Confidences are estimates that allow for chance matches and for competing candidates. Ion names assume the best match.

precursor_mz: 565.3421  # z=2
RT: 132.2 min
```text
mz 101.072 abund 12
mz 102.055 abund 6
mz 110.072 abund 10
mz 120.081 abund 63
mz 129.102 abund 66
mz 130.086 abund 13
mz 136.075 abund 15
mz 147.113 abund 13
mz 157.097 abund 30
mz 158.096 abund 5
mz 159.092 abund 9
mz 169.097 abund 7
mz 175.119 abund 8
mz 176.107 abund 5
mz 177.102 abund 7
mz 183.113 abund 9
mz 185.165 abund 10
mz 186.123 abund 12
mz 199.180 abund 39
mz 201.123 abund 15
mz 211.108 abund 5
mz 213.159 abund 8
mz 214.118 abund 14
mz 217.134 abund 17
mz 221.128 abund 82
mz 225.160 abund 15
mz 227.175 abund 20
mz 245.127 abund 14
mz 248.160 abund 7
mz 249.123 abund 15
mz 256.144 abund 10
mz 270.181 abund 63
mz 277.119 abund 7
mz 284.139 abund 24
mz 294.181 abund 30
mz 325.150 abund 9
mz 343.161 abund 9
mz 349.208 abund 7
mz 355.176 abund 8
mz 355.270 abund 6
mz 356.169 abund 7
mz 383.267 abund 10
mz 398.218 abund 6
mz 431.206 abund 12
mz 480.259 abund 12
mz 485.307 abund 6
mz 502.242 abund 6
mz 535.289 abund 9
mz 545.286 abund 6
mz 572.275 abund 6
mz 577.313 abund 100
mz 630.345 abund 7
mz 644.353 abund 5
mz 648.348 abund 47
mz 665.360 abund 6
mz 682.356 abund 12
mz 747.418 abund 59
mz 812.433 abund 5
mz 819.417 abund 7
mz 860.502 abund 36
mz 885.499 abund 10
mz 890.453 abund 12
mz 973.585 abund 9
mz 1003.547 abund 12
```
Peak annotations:
F immonium 120.081
a2 129.102
y1-NH3 130.086
y1 147.113
b2 157.097
W immonium 159.092
internal-AP 169.097
internal-VL-CO 185.165
internal-LL-CO 199.180
internal-VL 213.159
internal-LL 227.175
internal-PW-CO 256.144
b3 270.181
internal-PW 284.139
y2 294.181
internal-APW 355.176
a4 355.270
b4 383.267
internal-PWF 431.206
y3 480.259
internal-APWF 502.242
y4 577.313
y5 648.348
y6 747.418
y7 860.502
y8 973.585
Match: GVLLVAPWFK
Estimated confidence: confident
Alternative assignments: none found
Mods: none
Formula: C58H88N12O11
Precursor mass error: +0.1 ppm
Bonds covered: 8 of 9
From protein: Solute carrier family 23 member 2 (Slc23a2, Q9EPR4)
Residues: 352-361
Species: Mus musculus
Neutral mass: 1128.670 Da
Looks chimeric with: TFEVNVLAHFWTTK (3+), giving y2 248.160, b2 249.123, y3 349.208, y4 535.289, y5 682.356, y6 819.417, y7 890.453

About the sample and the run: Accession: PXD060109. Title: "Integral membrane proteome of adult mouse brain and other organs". Sampled organism(s): Mus musculus. The enzyme used for digestion was trypsin.